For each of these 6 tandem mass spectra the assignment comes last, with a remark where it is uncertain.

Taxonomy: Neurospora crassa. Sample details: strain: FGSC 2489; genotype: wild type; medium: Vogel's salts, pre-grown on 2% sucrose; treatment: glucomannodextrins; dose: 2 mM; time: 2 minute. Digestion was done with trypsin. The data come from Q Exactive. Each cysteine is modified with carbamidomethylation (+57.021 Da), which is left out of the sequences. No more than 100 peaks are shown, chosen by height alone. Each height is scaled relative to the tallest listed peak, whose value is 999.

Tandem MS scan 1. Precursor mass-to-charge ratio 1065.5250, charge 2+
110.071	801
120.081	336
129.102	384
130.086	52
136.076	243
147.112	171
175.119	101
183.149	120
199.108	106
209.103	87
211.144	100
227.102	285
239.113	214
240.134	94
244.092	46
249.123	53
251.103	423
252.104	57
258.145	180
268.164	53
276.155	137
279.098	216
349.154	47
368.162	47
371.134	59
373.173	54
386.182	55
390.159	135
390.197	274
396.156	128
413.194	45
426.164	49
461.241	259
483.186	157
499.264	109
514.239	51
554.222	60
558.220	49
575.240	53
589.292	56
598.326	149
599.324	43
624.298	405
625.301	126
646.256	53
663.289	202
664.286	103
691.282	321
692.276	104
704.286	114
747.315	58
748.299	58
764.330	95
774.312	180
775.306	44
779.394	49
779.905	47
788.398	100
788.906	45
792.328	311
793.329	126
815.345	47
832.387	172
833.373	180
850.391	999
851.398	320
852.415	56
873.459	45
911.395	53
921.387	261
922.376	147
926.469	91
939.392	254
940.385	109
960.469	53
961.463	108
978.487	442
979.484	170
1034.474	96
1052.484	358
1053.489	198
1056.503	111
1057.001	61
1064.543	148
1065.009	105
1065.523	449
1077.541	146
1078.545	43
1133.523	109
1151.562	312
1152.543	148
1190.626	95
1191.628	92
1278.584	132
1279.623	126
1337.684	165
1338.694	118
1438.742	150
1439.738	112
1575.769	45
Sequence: DYFGAHTFLVKPEYANEK as its M+1 isotope
Estimated probability: 99%
Not ruled out: none found
Source protein: 6-phosphogluconate dehydrogenase, decarboxylating (ppm-2, Q7SFZ4)
Labelled peaks: 147.112 [y1], 276.155 [y2], 390.197 [y3], 461.241 [y4], 624.298 [y5], 850.391 [y7], 978.487 [y8], 1077.541 [y9], 1190.626 [y10], 1337.684 [y11], 1438.742 [y12], 788.398 [y13^2], 279.098 [b2], 426.164 [b3], 483.186 [b4], 554.222 [b5], 691.282 [b6], 792.328 [b7], 939.392 [b8], 1052.484 [b9], 1151.562 [b10], 1279.623 [b11], 129.102 [y1-18], 130.086 [y1-17], 258.145 [y2-18], 373.173 [y3-17], 832.387 [y7-18], 833.373 [y7-17], 960.469 [y8-18], 961.463 [y8-17], 779.394 [y13-18^2], 779.905 [y13-17^2], 774.312 [b7-18], 921.387 [b8-18], 1034.474 [b9-18], 1133.523 [b10-18], 251.103 [a2], 663.289 [a6], 764.330 [a7], 911.395 [a8], 1056.503 [precursor-17^2], 199.108 [int PE-28], 209.103 [int AH], 227.102 [int PE], 239.113 [int HT], 244.092 [int NE], 249.123 [int TF], 368.162 [int YFG], 386.182 [int HTF], 413.194 [int FGAH], 499.264 [int HTFL], 575.240 [int PEYAN], 704.286 [int PEYANE], 110.071 [imm. H], 120.081 [imm. F], 136.076 [imm. Y], 252.104 [a2 13C], 625.301 [y5 13C], 788.906 [y13^2 13C], 793.329 [b7 13C], 851.398 [y7 13C], 979.484 [y8 13C], 1053.489 [b9 13C], 1057.001 [precursor-17^2 13C], 1078.545 [y9 13C], 1191.628 [y10 13C], 1338.694 [y11 13C], 1439.738 [y12 13C]

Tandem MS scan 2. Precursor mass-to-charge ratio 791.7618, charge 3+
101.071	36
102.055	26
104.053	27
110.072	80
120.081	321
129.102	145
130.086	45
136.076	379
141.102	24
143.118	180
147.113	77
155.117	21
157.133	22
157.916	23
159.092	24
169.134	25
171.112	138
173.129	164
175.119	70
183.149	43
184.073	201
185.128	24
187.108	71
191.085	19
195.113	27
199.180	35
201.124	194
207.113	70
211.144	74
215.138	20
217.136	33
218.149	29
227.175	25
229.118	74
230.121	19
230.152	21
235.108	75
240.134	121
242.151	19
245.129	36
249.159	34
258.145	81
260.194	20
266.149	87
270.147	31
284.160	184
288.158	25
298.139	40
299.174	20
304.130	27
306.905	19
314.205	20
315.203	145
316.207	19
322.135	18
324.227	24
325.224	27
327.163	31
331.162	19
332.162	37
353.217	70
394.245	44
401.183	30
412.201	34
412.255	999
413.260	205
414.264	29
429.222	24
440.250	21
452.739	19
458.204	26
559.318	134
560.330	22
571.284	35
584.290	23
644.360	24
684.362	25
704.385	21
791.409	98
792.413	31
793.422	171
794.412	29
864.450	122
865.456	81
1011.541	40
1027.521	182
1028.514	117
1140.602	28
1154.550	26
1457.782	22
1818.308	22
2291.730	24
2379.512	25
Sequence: GLSISMLSSGVSLLYASFFPPAK as its M+1 isotope
Estimated probability: 99%
Not ruled out: none found
Source protein: Ubiquitin-activating enzyme E1 1 (NCU04370, Q7RWR0)
Labelled peaks: 147.113 [y1], 218.149 [y2], 315.203 [y3], 412.255 [y4], 559.318 [y5], 793.422 [y7], 864.450 [y8], 1027.521 [y9], 1140.602 [y10], 171.112 [b2], 258.145 [b3], 129.102 [y1-18], 130.086 [y1-17], 201.124 [y2-17], 394.245 [y4-18], 240.134 [b3-18], 353.217 [b4-18], 440.250 [b5-18], 571.284 [b6-18], 684.362 [b7-18], 143.118 [a2], 230.152 [a3], 187.108 [int VS], 195.113 [int PP], 199.180 [int LL-28], 207.113 [int YA-28], 217.136 [int ML-28], 227.175 [int LL], 235.108 [int YA], 245.129 [int ML], 266.149 [int PPA], 314.205 [int LSI], 331.162 [int SSGV], 332.162 [int ISM], 104.053 [imm. M], 120.081 [imm. F], 136.076 [imm. Y], 316.207 [y3 13C], 413.260 [y4 13C], 414.264 [y4 13C2], 865.456 [y8 13C]

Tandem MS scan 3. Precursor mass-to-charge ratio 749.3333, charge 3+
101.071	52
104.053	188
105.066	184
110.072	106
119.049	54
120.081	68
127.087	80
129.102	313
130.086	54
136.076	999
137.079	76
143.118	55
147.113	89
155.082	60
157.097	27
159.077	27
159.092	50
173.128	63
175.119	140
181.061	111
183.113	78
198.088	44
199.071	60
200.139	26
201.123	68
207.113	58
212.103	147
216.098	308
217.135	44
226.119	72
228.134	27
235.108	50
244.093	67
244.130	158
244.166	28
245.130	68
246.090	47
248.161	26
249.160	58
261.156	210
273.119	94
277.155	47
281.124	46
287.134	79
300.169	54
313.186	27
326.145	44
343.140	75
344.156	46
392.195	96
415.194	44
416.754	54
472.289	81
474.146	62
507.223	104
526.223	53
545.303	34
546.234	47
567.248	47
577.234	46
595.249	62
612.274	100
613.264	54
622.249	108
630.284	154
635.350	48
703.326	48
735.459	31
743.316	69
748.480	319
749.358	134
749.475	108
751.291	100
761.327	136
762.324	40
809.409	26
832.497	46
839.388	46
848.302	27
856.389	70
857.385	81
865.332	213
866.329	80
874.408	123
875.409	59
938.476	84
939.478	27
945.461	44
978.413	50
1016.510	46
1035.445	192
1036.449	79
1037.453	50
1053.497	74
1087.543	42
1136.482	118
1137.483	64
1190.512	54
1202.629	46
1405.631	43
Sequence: SQGASQAMLYATGLNEDDMNK as its M+2 isotope
Estimated probability: 99%
Not ruled out: none found
Source protein: dihydroxy-acid dehydratase (NCU04579, Q1K658)
Labelled peaks: 147.113 [y1], 261.156 [y2], 392.195 [y3], 507.223 [y4], 622.249 [y5], 751.291 [y6], 865.332 [y7], 978.413 [y8], 1035.445 [y9], 1136.482 [y10], 216.098 [b2], 273.119 [b3], 344.156 [b4], 630.284 [b7], 761.327 [b8], 874.408 [b9], 129.102 [y1-18], 130.086 [y1-17], 244.130 [y2-17], 848.302 [y7-17], 1190.512 [y11-17], 198.088 [b2-18], 199.071 [b2-17], 326.145 [b4-18], 612.274 [b7-18], 613.264 [b7-17], 743.316 [b8-18], 856.389 [b9-18], 857.385 [b9-17], 159.077 [int AS], 200.139 [int LN-28], 207.113 [int YA-28], 217.135 [int ML-28], 228.134 [int LN], 235.108 [int YA], 244.093 [int NE], 245.130 [int ML], 246.090 [int MN], 249.160 [int LY-28], 277.155 [int LY], 287.134 [int ASQ], 474.146 [int NEDD], 101.071 [imm. Q], 104.053 [imm. M], 136.076 [imm. Y], 137.079 [imm. Y 13C], 762.324 [b8 13C], 866.329 [y7 13C], 875.409 [b9 13C], 1036.449 [y9 13C], 1037.453 [y9 13C2], 1137.483 [y10 13C]

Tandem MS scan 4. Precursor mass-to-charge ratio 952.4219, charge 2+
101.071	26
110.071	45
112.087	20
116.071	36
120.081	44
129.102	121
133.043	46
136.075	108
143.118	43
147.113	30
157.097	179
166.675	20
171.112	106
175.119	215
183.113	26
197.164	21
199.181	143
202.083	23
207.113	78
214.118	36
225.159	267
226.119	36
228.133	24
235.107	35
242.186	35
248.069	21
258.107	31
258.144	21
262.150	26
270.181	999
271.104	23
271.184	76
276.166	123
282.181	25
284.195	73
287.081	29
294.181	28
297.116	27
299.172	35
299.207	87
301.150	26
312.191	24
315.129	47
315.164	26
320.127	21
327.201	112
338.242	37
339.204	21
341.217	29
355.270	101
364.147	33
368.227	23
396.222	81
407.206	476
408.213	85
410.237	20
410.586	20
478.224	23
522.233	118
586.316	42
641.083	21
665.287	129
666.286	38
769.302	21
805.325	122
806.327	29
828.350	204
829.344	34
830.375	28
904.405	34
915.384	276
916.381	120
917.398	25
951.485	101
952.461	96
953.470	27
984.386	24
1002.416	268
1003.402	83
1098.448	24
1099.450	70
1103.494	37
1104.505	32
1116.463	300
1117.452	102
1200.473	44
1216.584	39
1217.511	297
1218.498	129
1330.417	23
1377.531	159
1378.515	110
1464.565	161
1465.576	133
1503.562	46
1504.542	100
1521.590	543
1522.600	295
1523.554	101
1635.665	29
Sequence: VGLIGSCTNSSYE[+14.0157]DMTR
Estimated probability: 90%
Not ruled out: none found
Source protein: Aconitate hydratase, mitochondrial (tca-3, Q7S4W0)
Labelled peaks: 175.119 [y1], 276.166 [y2], 407.206 [y3], 522.233 [y4], 665.287 [y5], 828.350 [y6], 915.384 [y7], 1002.416 [y8], 1116.463 [y9], 1217.511 [y10], 1377.531 [y11], 1464.565 [y12], 1521.590 [y13], 157.097 [b2], 270.181 [b3], 1098.448 [y9-18], 1200.473 [y10-17], 1503.562 [y13-18], 129.102 [a2], 242.186 [a3], 143.118 [int GL-28], 171.112 [int GL], 202.083 [int NS], 248.069 [int SC], 258.144 [int IGS], 284.195 [int GLI], 341.217 [int GLIG], 112.087 [imm. R-17], 133.043 [imm. C(cam)], 136.075 [imm. Y], 271.184 [b3 13C], 408.213 [y3 13C], 666.286 [y5 13C], 916.381 [y7 13C], 1465.576 [y12 13C], 1522.600 [y13 13C]

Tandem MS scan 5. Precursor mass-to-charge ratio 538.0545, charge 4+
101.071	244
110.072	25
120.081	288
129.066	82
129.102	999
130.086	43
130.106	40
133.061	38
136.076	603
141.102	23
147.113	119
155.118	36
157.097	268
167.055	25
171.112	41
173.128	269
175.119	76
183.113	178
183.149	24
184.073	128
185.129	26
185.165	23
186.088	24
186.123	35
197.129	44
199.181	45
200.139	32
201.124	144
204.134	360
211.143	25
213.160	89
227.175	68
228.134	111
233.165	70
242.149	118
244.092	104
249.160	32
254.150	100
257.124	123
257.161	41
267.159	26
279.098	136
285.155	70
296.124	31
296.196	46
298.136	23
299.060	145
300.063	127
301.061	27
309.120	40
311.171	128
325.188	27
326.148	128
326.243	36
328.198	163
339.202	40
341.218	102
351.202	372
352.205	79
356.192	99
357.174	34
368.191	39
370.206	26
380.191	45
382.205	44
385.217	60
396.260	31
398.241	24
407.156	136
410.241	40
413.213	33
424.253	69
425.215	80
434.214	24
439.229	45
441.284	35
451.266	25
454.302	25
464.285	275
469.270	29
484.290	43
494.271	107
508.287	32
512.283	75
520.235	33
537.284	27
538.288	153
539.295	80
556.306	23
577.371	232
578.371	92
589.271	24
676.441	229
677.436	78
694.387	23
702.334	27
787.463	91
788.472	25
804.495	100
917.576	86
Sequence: GVAGAGVLSIYDQLQVLLFGK as its M+1 isotope
Estimated probability: 95%
Not ruled out: none found
Source protein: ADP,ATP carrier protein (aac, P02723)
Labelled peaks: 147.113 [y1], 204.134 [y2], 351.202 [y3], 464.285 [y4], 577.371 [y5], 676.441 [y6], 804.495 [y7], 917.576 [y8], 157.097 [b2], 228.134 [b3], 285.155 [b4], 356.192 [b5], 413.213 [b6], 512.283 [b7], 130.086 [y1-17], 186.123 [y2-18], 787.463 [y7-17], 494.271 [b7-18], 694.387 [b9-18], 129.102 [a2], 200.139 [a3], 257.161 [a4], 328.198 [a5], 385.217 [a6], 484.290 [a7], 129.066 [int AG], 171.112 [int VA], 173.128 [int LS-28], 183.113 [int LS-18], 185.165 [int VL-28], 186.088 [int GAG], 199.181 [int LL-28], 201.124 [int LS], 213.160 [int VL], 227.175 [int LL], 242.149 [int QL], 244.092 [int DQ], 257.124 [int AGAG], 279.098 [int YD], 326.243 [int VLL], 341.218 [int LQV], 357.174 [int DQL], 370.206 [int QLQ], 407.156 [int YDQ], 454.302 [int LQVL], 101.071 [imm. Q], 120.081 [imm. F], 136.076 [imm. Y], 130.106 [a2 13C], 352.205 [y3 13C], 578.371 [y5 13C], 788.472 [y7-17 13C]

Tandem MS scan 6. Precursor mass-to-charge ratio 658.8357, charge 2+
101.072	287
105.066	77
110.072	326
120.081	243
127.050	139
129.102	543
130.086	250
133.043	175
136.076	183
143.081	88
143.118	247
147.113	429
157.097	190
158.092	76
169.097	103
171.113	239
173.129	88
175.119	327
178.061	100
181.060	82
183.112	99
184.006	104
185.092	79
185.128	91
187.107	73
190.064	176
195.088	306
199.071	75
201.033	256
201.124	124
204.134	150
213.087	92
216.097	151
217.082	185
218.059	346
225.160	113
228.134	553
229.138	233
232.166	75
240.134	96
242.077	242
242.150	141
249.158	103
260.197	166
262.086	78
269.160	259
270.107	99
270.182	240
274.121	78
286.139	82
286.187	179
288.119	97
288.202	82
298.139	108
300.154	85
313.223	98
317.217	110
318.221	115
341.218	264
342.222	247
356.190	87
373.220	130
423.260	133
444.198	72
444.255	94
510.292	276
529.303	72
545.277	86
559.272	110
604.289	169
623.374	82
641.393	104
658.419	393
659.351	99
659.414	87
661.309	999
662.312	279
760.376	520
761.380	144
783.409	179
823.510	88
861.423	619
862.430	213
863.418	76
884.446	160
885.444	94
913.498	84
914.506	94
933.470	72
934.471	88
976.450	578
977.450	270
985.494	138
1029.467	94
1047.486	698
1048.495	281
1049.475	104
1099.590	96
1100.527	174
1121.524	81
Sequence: VGIADTVGCASPR[+14.0157]
Estimated probability: 45%
Not ruled out: none found
Labelled peaks: 286.187 [y2], 373.220 [y3], 444.255 [y4], 604.289 [y5], 661.309 [y6], 760.376 [y7], 861.423 [y8], 976.450 [y9], 1047.486 [y10], 157.097 [b2], 270.182 [b3], 341.218 [b4], 269.160 [y2-17], 356.190 [y3-17], 129.102 [a2], 313.223 [a4], 242.150 [int GIA], 270.107 [int ADT-18], 288.119 [int ADT], 300.154 [int IAD], 133.043 [imm. C(cam)], 662.312 [y6 13C], 761.380 [y7 13C], 862.430 [y8 13C], 977.450 [y9 13C], 1048.495 [y10 13C]